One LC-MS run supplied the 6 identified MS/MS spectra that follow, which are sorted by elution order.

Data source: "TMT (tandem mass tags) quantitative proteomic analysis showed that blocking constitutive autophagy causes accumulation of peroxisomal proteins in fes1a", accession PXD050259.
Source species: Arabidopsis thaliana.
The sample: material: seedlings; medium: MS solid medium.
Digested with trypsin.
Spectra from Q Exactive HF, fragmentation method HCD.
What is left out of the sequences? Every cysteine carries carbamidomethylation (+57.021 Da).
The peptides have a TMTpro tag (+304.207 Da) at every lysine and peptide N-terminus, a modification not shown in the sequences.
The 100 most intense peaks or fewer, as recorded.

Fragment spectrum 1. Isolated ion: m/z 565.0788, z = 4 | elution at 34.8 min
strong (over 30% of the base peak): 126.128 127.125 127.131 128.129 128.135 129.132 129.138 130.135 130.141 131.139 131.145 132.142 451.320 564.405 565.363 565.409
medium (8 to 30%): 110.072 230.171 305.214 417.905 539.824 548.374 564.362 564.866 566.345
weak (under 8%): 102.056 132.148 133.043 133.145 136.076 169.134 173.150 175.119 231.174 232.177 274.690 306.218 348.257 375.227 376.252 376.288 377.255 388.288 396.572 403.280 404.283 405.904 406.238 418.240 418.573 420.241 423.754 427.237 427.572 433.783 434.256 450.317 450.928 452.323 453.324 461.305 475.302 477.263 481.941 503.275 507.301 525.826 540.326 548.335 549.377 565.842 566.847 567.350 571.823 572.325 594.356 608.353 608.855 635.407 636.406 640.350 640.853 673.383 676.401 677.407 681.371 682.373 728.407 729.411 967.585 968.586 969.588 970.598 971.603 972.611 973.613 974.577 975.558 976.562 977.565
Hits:
1. EKM[Oxidation]EHVEISPK selected as M+2 0.99
Elemental formula: C81[13C]21H170N18[15N]6O29S
Matched peaks:
102.056,Imm-E
110.072,Imm-H
126.128,tag reporter
127.125,tag reporter
127.131,tag reporter
128.129,tag reporter
128.135,tag reporter
129.132,tag reporter
129.138,tag reporter
130.135,tag reporter
130.141,tag reporter
131.139,tag reporter
131.145,tag reporter
132.142,tag reporter
132.148,tag reporter
133.145,tag reporter
274.690,y2++
305.214,cleaved tag
306.218,cleaved tag isotope
427.237,b5+++
427.572,b5+++ isotope
433.783,b2++
434.256,b1
451.320,y1
452.323,y1 isotope
453.324,y1 2nd isotope
503.275,b7+++
507.301,b3++
548.374,y2
549.377,y2 isotope
571.823,b4++
572.325,b4++ isotope
635.407,y3
636.406,y3 isotope
640.350,b5++
640.853,b5++ isotope
681.371,b6-NH3++

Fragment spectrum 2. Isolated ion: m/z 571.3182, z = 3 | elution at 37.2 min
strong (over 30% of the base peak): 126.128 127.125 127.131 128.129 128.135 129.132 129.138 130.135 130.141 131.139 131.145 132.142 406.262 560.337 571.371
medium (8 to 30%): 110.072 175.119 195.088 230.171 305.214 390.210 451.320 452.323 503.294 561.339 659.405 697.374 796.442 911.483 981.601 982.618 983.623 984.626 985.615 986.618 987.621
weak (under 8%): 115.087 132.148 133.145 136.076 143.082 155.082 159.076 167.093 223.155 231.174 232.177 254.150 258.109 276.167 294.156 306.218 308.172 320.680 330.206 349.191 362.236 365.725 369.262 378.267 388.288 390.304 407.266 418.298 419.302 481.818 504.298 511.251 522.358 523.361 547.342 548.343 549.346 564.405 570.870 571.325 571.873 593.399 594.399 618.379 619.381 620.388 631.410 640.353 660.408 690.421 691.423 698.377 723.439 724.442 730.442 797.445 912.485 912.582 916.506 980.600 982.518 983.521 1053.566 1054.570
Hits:
1. TPGVAADVGHINTR 0.99
Elemental formula: C67[13C]7H123N21[15N]2O23
Specificity: one end was not made by the enzyme
Matched peaks:
110.072,Imm-H
115.087,int. AA-CO
126.128,tag reporter
127.125,tag reporter
127.131,tag reporter
128.129,tag reporter
128.135,tag reporter
129.132,tag reporter
129.138,tag reporter
130.135,tag reporter
130.141,tag reporter
131.139,tag reporter
131.145,tag reporter
132.142,tag reporter
132.148,tag reporter
133.145,tag reporter
143.082,int. AA
155.082,int. PG
167.093,int. GH-CO
175.119,y1
195.088,int. GH
254.150,int. PGV
258.109,int. AAD
276.167,y2
294.156,int. VGH
305.214,cleaved tag
306.218,cleaved tag isotope
308.172,int. GHI
320.680,y5++
349.191,y6++
378.267,a1
390.210,y3
406.262,b1
407.266,b1 isotope
503.294,y4
504.298,y4 isotope
511.251,int. PGVAAD
560.337,b3
561.339,b3 isotope
631.410,a4
640.353,y5
659.405,b4
660.408,b4 isotope
697.374,y6
698.377,y6 isotope
730.442,b5
796.442,y7
797.445,y7 isotope
916.506,b7

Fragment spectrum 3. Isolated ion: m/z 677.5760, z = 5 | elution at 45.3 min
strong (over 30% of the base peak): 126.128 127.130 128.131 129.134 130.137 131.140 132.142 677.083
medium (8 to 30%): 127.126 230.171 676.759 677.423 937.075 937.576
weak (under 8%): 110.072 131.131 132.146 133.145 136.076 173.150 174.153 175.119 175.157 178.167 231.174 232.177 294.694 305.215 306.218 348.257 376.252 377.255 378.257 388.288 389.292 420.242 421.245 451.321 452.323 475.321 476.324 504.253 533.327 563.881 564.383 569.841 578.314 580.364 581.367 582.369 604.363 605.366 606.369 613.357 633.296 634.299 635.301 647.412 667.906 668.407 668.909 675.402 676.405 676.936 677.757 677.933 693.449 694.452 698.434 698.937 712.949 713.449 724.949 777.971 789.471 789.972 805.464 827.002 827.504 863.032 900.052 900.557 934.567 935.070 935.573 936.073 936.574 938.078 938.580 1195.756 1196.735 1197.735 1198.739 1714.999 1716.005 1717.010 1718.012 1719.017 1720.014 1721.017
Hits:
1. DKASQSYDSAGQVKDDVSHK selected as M+2 0.90
Elemental formula: C121[13C]28H241N31[15N]8O48
Matched peaks:
110.072,Imm-H
126.128,tag reporter
127.126,tag reporter
127.130,tag reporter
128.131,tag reporter
129.134,tag reporter
130.137,tag reporter
131.131,tag reporter
131.140,tag reporter
132.142,tag reporter
132.146,tag reporter
133.145,tag reporter
136.076,Imm-Y
294.694,y2++
305.215,cleaved tag
306.218,cleaved tag isotope
420.242,b1
421.245,b1 isotope
451.321,y1
452.323,y1 isotope
569.841,b5++
613.357,b6++

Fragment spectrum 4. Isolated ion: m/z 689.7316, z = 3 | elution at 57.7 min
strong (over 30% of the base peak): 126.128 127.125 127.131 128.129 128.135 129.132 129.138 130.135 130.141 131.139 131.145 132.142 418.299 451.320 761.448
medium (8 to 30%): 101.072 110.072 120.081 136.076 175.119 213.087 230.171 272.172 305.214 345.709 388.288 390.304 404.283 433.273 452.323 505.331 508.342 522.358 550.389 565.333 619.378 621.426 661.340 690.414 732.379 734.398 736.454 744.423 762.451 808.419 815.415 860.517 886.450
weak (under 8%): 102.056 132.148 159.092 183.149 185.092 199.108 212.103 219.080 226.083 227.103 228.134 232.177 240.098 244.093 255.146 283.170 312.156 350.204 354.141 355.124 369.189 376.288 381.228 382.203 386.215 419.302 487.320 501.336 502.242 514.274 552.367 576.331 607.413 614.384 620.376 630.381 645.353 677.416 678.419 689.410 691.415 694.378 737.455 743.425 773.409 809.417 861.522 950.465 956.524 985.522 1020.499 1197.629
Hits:
1. VTNAAVQQDVDAVK selected as M+1 0.99
Elemental formula: C77[13C]14H154N20[15N]4O29
Matched peaks:
101.072,Imm-Q
126.128,tag reporter
127.125,tag reporter
127.131,tag reporter
128.129,tag reporter
128.135,tag reporter
129.132,tag reporter
129.138,tag reporter
130.135,tag reporter
130.141,tag reporter
131.139,tag reporter
131.145,tag reporter
132.142,tag reporter
132.148,tag reporter
305.214,cleaved tag
376.288,a1
404.283,b1
451.320,y1
452.323,y1 isotope
487.320,b2-H2O
505.331,b2
550.389,y2
619.378,b3
620.376,b3 isotope
621.426,y3
736.454,y4
737.455,y4 isotope
744.423,b5-NH3
761.448,b5
762.451,b5 isotope
860.517,b6
861.522,b6 isotope

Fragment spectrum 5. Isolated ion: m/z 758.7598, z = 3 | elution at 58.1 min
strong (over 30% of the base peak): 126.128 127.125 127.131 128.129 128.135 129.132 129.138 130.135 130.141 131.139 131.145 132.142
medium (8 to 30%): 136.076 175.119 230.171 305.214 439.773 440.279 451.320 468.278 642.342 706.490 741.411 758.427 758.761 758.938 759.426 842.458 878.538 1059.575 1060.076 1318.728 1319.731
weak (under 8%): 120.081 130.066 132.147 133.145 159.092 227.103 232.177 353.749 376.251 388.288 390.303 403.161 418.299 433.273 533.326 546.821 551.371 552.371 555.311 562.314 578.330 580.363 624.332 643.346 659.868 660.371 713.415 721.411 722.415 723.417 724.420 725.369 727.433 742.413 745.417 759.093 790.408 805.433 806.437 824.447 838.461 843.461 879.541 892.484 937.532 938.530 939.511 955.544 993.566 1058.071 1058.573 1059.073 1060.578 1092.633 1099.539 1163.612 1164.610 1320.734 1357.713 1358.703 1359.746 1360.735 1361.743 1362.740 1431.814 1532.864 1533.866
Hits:
1. YSSVTLPEVDGDVKR selected as M+1 0.99
Elemental formula: C88[13C]14H167N21[15N]4O32
Matched peaks:
126.128,tag reporter
127.125,tag reporter
127.131,tag reporter
128.129,tag reporter
128.135,tag reporter
129.132,tag reporter
129.138,tag reporter
130.135,tag reporter
130.141,tag reporter
131.139,tag reporter
131.145,tag reporter
132.142,tag reporter
132.147,tag reporter
133.145,tag reporter
136.076,Imm-Y
175.119,y1
227.103,int. PE
305.214,cleaved tag
353.749,y3++
439.773,y5++
468.278,b1
546.821,y7++
555.311,b2
624.332,b3-H2O
642.342,b3
643.346,b3 isotope
659.868,y9++
660.371,y9++ isotope
706.490,y3
713.415,a4
741.411,b4
742.413,b4 isotope
758.427,p+++
758.761,p+++ isotope
759.093,p+++ 2nd isotope
759.426,p+++ 3rd isotope
824.447,b5-H2O
842.458,b5
843.461,b5 isotope
878.538,y5
879.541,y5 isotope
937.532,b6-H2O
938.530,b6-H2O isotope
955.544,b6
993.566,y6
1092.633,y7
1318.728,y9
1319.731,y9 isotope
1320.734,y9 2nd isotope
1431.814,y10
1532.864,y11
1533.866,y11 isotope

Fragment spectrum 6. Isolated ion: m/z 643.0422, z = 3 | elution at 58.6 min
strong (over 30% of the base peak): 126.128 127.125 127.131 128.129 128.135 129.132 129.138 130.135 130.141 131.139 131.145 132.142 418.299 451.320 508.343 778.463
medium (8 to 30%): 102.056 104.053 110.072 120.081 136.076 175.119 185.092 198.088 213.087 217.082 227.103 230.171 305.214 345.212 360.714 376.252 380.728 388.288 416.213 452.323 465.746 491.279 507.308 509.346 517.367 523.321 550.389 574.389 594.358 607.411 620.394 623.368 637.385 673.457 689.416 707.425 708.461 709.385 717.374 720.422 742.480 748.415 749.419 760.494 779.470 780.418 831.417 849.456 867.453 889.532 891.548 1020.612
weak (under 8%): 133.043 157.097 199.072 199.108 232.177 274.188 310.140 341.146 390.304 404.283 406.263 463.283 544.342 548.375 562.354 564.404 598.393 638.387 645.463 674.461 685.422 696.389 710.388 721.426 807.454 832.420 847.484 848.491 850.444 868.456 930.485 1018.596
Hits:
1. TTISAIEVSPDGK selected as M+1 0.99
Elemental formula: C72[13C]14H146N16[15N]4O28
Matched peaks:
102.056,Imm-E
126.128,tag reporter
127.125,tag reporter
127.131,tag reporter
128.129,tag reporter
128.135,tag reporter
129.132,tag reporter
129.138,tag reporter
130.135,tag reporter
130.141,tag reporter
131.139,tag reporter
131.145,tag reporter
132.142,tag reporter
305.214,cleaved tag
360.714,y4++
406.263,b1
451.320,y1
452.323,y1 isotope
507.308,b2
508.343,y2
509.346,y2 isotope
620.394,b3
623.368,y3
689.416,b4-H2O
707.425,b4
720.422,y4
721.426,y4 isotope
778.463,b5
779.470,b5 isotope
807.454,y5
891.548,b6